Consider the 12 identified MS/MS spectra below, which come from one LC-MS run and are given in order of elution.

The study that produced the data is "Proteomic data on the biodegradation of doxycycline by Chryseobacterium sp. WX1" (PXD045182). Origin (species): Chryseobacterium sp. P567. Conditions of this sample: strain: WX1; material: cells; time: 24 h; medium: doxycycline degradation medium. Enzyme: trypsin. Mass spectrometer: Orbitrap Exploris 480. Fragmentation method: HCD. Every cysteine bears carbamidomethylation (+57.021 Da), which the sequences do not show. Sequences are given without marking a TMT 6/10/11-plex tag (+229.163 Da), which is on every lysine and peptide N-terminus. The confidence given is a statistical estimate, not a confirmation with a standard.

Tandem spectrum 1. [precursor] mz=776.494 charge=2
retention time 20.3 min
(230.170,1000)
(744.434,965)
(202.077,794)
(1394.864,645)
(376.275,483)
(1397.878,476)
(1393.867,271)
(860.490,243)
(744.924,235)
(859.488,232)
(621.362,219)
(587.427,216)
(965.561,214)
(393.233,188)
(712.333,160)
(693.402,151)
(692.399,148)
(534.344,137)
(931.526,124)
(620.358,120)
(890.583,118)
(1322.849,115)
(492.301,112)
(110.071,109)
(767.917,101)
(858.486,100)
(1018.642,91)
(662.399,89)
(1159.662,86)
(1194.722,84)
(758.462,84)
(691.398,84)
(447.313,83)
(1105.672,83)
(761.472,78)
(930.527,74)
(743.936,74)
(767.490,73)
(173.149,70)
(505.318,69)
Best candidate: KGFVQSAK
Confidence: high, 99%
Ions assigned: {"230.170": "whole tag", "376.275": "y1", "447.313": "y2", "534.344": "y3", "587.427": "b1", "662.399": "y4", "761.472": "y5", "767.490": "parent-H2O++", "890.583": "b4", "965.561": "y7", "1018.642": "b5", "1105.672": "b6"}

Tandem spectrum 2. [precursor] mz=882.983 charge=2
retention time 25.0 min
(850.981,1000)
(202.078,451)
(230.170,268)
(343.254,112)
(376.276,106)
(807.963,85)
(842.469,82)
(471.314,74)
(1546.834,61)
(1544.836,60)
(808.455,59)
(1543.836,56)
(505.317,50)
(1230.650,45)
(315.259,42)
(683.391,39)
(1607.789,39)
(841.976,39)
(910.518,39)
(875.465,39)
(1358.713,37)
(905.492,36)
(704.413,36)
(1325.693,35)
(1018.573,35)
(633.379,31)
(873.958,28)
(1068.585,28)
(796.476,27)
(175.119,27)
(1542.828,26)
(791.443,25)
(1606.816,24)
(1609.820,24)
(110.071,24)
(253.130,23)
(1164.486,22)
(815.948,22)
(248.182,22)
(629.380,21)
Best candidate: LQM(+15.99)ELNSAQEK
Confidence: high, 99%
Ions assigned: {"230.170": "whole tag", "315.259": "a1", "343.254": "b1", "376.276": "y1", "471.314": "b2", "505.317": "y2", "633.379": "y3", "683.391": "b4-CH4SO", "704.413": "y4", "791.443": "y5", "796.476": "b5-CH4SO", "842.469": "b5-H2O", "850.981": "parent-CH4SO++", "905.492": "y6", "910.518": "b6-CH4SO", "1018.573": "y7", "1068.585": "b8-CH4SO", "1230.650": "y9-CH4SO", "1325.693": "b10-CH4SO", "1358.713": "y10-CH4SO"}

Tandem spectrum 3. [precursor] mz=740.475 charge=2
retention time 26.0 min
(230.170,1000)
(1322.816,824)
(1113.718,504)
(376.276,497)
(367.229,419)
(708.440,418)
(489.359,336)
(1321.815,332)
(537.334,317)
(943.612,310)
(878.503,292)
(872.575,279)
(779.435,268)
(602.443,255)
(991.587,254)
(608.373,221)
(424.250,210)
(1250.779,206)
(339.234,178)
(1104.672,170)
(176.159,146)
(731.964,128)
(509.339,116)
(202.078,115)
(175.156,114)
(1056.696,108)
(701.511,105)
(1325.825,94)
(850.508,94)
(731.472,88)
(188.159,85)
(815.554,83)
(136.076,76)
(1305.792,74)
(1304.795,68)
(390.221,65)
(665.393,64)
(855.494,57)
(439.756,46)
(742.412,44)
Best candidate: HGLAGNVILK
Confidence: high, 99%
Ions assigned: {"230.170": "whole tag", "339.234": "a1", "367.229": "b1", "376.276": "y1", "390.221": "b6++", "424.250": "b2", "439.756": "b7++", "489.359": "y2", "509.339": "a3", "537.334": "b3", "602.443": "y3", "608.373": "b4", "665.393": "b5", "701.511": "y4", "731.472": "parent-H2O++", "731.964": "parent-NH3++", "779.435": "b6", "815.554": "y5", "850.508": "a7", "872.575": "y6", "878.503": "b7", "943.612": "y7", "991.587": "b8", "1056.696": "y8", "1104.672": "b9", "1113.718": "y9"}

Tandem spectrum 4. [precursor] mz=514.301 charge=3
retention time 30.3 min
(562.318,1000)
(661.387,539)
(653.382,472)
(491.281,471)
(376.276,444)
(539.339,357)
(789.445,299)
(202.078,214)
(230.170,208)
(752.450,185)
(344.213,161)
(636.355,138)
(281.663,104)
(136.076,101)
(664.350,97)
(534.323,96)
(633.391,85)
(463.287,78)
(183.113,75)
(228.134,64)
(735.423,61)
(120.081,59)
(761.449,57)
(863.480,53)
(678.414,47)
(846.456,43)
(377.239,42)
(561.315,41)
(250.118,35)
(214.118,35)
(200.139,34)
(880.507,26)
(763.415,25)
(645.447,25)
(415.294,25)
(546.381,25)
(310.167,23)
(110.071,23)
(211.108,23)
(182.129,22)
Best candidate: NFAVQVNYK
Confidence: high, 99%
Ions assigned: {"120.081": "imm F", "136.076": "imm Y", "200.139": "internal VQ-CO", "214.118": "internal VN", "228.134": "internal VQ", "230.170": "whole tag", "344.213": "b1", "376.276": "y1", "463.287": "a2", "491.281": "b2", "534.323": "a3", "539.339": "y2", "562.318": "b3", "633.391": "a4", "636.355": "y3-NH3", "653.382": "y3", "661.387": "b4", "735.423": "y4-NH3", "752.450": "y4", "761.449": "a5", "789.445": "b5", "863.480": "y5-NH3", "880.507": "y5"}

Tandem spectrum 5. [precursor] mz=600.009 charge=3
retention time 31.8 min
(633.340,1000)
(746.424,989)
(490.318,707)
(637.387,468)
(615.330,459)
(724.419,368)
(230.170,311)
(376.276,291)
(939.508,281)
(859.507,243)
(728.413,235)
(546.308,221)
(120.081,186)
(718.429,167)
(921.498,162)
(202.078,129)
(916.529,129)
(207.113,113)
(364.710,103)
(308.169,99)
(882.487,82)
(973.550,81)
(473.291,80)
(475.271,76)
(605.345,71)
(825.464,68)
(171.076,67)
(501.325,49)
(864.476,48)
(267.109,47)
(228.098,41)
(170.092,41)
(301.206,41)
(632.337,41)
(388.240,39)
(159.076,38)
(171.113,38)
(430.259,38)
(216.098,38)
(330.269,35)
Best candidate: ASSASLLGGTSFNK
Confidence: high, 99%
Ions assigned: {"120.081": "imm F", "159.076": "internal SA", "171.113": "internal LG", "216.098": "internal GGT", "230.170": "whole tag", "301.206": "b1", "376.276": "y1", "388.240": "b2", "473.291": "y2-NH3", "475.271": "b3", "490.318": "y2", "546.308": "b4", "605.345": "a5", "615.330": "b5-H2O", "633.340": "b5", "637.387": "y3", "718.429": "a6", "724.419": "y4", "728.413": "b6-H2O", "746.424": "b6", "825.464": "y5", "859.507": "b7", "864.476": "y6-H2O", "882.487": "y6", "916.529": "b8", "921.498": "y7-H2O", "939.508": "y7", "973.550": "b9"}

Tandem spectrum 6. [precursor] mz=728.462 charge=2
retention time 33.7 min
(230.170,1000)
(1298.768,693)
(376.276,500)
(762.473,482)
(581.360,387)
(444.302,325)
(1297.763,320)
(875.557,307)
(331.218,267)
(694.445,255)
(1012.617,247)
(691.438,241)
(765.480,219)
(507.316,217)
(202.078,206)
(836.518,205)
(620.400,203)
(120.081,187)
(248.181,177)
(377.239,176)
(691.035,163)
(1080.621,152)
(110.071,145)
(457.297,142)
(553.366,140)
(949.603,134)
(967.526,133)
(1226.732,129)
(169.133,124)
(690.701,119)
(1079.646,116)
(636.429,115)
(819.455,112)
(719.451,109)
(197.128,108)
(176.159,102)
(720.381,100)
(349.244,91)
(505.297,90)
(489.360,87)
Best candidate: TLHLAALMK
Confidence: high, 99%
Ions assigned: {"110.071": "imm H", "230.170": "whole tag", "331.218": "b1", "376.276": "y1", "444.302": "b2", "507.316": "y2", "553.366": "a3", "581.360": "b3", "620.400": "y3", "691.438": "y4", "694.445": "b4", "719.451": "parent-H2O++", "762.473": "y5", "765.480": "b5", "836.518": "b6", "875.557": "y6", "949.603": "b7", "1012.617": "y7"}

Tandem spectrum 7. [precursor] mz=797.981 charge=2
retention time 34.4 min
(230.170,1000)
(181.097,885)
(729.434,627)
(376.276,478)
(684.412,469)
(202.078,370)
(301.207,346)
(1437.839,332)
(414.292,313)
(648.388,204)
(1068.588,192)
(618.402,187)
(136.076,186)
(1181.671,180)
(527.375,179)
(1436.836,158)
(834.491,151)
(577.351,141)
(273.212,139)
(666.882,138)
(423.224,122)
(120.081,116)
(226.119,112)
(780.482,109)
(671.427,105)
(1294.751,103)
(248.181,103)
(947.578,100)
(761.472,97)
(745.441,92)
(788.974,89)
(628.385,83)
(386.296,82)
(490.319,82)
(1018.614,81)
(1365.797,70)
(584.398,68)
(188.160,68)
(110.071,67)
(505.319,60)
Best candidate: ALLGSYIASNK
Confidence: high, 99%
Ions assigned: {"136.076": "imm Y", "230.170": "whole tag", "273.212": "a1", "301.207": "b1", "376.276": "y1", "386.296": "a2", "414.292": "b2", "490.319": "y2", "527.375": "b3", "577.351": "y3", "584.398": "b4", "648.388": "y4", "671.427": "b5", "761.472": "y5", "788.974": "parent-H2O++", "834.491": "b6", "947.578": "b7", "1018.614": "b8", "1068.588": "y8", "1181.671": "y9", "1294.751": "y10"}

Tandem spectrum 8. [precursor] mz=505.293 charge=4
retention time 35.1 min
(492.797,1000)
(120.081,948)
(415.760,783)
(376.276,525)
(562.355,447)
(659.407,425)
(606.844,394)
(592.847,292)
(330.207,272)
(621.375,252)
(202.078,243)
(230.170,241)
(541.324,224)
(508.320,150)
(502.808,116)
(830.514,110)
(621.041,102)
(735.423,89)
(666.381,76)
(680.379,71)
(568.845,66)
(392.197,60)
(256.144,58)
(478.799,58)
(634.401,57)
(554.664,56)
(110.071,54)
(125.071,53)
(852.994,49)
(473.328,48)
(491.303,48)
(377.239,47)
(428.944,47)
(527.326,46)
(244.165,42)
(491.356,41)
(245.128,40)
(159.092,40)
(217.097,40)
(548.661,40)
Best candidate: KQDPGPMFPWK
Confidence: high, 99%
Ions assigned: {"120.081": "imm F", "159.092": "imm W", "230.170": "whole tag", "245.128": "internal FP", "330.207": "y3++", "376.276": "y1", "415.760": "b3++", "492.797": "b5++", "541.324": "b6++", "562.355": "y2", "606.844": "b7++", "659.407": "y3", "680.379": "b8++", "830.514": "b3"}

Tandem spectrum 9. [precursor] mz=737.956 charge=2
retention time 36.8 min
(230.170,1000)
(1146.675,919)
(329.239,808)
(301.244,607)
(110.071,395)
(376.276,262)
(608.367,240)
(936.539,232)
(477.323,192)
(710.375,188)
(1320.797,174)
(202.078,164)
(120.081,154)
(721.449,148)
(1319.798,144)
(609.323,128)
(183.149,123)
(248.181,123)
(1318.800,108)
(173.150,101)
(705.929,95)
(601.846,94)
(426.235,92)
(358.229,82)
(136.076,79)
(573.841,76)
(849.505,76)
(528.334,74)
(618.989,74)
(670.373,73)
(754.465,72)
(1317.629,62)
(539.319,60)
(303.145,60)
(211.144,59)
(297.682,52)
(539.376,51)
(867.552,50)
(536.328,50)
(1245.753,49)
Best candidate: VPISQIMTK
Confidence: high, 99%
Ions assigned: {"183.149": "internal PI-CO", "211.144": "internal PI", "230.170": "whole tag", "301.244": "a1", "329.239": "b1", "376.276": "y1", "426.235": "internal PISQ", "477.323": "y2", "539.319": "internal PISQI", "539.376": "b3", "573.841": "y8++", "608.367": "y3", "721.449": "y4", "754.465": "b5", "849.505": "y5", "867.552": "b6", "936.539": "y6", "1146.675": "y8"}

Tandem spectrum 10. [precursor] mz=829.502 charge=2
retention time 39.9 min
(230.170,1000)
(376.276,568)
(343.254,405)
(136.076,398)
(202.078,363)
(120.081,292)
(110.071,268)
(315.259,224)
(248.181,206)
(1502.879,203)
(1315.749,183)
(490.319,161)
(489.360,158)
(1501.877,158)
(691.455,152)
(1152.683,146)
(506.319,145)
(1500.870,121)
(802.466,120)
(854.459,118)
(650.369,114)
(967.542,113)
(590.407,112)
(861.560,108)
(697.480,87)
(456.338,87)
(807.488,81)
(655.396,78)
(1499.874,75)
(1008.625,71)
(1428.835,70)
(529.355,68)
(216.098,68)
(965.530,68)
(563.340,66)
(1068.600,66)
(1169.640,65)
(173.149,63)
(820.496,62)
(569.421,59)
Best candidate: LYGSFGLTTLK
Confidence: high, 99%
Ions assigned: {"120.081": "imm F", "136.076": "imm Y", "230.170": "whole tag", "315.259": "a1", "343.254": "b1", "376.276": "y1", "489.360": "y2", "506.319": "b2", "563.340": "b3", "590.407": "y3", "650.369": "b4", "691.455": "y4", "820.496": "parent-H2O++", "854.459": "b6", "861.560": "y6", "967.542": "b7", "1008.625": "y7", "1068.600": "b8", "1152.683": "y9", "1169.640": "b9", "1315.749": "y10"}

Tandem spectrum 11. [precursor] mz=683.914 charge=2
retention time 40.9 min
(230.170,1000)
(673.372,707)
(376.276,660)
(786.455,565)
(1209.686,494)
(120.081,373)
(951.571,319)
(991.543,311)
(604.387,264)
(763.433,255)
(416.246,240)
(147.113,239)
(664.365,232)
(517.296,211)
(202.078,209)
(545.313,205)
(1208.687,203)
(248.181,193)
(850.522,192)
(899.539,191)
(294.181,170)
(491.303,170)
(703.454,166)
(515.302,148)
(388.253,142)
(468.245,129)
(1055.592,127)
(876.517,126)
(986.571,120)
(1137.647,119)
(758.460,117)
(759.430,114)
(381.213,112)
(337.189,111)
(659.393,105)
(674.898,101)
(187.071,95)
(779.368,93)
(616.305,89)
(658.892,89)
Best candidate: WTFVLDK
Confidence: fairly high, 90%
Ions assigned: {"120.081": "imm F", "230.170": "whole tag", "376.276": "y1", "388.253": "a1", "416.246": "b1", "491.303": "y2", "517.296": "b2", "604.387": "y3", "664.365": "b3", "674.898": "parent-H2O++", "703.454": "y4", "763.433": "b4", "850.522": "y5", "876.517": "b5", "951.571": "y6", "991.543": "b6"}

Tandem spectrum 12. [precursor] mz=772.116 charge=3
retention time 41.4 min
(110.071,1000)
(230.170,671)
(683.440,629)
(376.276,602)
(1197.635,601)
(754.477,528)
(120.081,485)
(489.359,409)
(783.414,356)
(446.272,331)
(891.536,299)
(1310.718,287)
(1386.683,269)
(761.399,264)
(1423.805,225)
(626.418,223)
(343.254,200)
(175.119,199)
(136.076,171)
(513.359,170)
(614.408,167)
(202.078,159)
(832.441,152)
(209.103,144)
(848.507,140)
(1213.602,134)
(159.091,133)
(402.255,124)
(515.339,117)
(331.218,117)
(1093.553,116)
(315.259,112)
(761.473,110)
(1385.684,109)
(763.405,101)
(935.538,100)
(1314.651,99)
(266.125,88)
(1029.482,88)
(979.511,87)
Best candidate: IGITFSSFDLLHAGHIK
Confidence: high, 99%
Ions assigned: {"110.071": "imm H", "120.081": "imm F", "209.103": "internal HA", "230.170": "whole tag", "266.125": "internal HAG", "315.259": "a1", "343.254": "b1", "376.276": "y1", "446.272": "y6++", "489.359": "y2", "513.359": "b3", "614.408": "b4", "626.418": "y3", "683.440": "y4", "754.477": "y5", "761.473": "b5", "848.507": "b6", "891.536": "y6", "935.538": "b7", "1197.635": "b9", "1310.718": "b10", "1423.805": "b11"}